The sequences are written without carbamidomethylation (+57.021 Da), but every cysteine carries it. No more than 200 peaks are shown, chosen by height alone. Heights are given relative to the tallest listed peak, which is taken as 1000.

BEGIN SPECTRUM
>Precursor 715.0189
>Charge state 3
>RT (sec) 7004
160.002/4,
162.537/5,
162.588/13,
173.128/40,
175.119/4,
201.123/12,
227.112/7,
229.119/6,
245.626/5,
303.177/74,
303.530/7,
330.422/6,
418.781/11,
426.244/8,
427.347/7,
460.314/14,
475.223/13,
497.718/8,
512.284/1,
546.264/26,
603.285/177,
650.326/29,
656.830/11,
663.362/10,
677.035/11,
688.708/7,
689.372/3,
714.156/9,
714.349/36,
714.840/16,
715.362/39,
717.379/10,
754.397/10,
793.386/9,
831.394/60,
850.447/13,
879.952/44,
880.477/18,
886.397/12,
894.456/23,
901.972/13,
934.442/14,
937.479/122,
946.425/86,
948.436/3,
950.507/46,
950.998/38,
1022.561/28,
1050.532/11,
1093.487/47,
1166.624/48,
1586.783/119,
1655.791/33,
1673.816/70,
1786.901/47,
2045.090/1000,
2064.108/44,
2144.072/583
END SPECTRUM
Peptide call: SIKDHLQDIFDDLGAGDQR
Chance of being right: 99%
Modified residues: none; Monoisotopic mass: 2142.0342 Da; Error: +0.3 ppm; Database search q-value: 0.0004; Measured neutral mass: 2142.035 Da; Residues whose order the peaks leave open: S1-I2, K3-D8, D12-L13, G16-D17
Labelled peaks:
603.285: y6
937.479: b8
946.425: y9
303.177: y2
831.394: y8
1093.487: y10
173.128: a2
546.264: y5
475.223: y4
201.123: b2
656.830: b11^2
175.119: y1

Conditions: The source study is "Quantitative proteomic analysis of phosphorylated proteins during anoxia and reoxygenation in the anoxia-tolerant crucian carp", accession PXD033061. Organism: Carassius carassius. Brain tissue lysed, acetone-precipitated, reduced, alkylated and trypsin-digested; phosphopeptides enriched on TiO2; nano-LC C18 50 cm, 180 min gradient; Q Exactive data-dependent top-10 HCD, label-free quantitation. Recorded for this sample: material: brain; extract: phosphopeptides (TiO2 enrichment). Cleaved with trypsin. Acquisition instrument: Q Exactive.